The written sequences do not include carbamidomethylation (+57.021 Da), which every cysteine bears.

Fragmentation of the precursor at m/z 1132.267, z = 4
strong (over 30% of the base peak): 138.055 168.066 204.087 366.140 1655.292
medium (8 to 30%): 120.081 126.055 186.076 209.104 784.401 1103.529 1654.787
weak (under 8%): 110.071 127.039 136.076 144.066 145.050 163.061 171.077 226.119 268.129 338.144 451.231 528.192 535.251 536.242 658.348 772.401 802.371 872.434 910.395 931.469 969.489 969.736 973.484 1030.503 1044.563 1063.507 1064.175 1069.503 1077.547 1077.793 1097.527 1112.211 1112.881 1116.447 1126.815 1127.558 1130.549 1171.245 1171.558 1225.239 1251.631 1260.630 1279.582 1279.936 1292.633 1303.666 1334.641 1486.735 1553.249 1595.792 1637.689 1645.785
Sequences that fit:
1. HAELSFVFLTDGVTGNDSLEESVHSMRK carrying about 1420 Da of N-glycan of unsettled composition, taking the precursor as the M+1 isotope peak, probability 90%
Matched peaks:
110.071  Imm-H
120.081  Imm-F
138.055  HexNAc fragment oxonium
144.066  HexNAc fragment oxonium
168.066  HexNAc-2H2O oxonium
186.076  HexNAc-H2O oxonium
204.087  HexNAc oxonium
209.104  b2
226.119  b4^2
338.144  b3
366.140  HexHexNAc oxonium
451.231  b4
528.192  Hex2HexNAc oxonium
658.348  y5
784.401  b7
931.469  b8
973.484  y8
1044.563  b9
1103.529  Y1^3
1225.239  Y3^3
1260.630  b11
1553.249  Y0^2
1654.787  Y1^2
1655.292  Y1^2 isotope

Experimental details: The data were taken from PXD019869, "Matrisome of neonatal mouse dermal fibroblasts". Species sampled: Mus musculus. Peptides were produced with trypsin as the protease. The instrument in this experiment was LTQ Orbitrap Velos.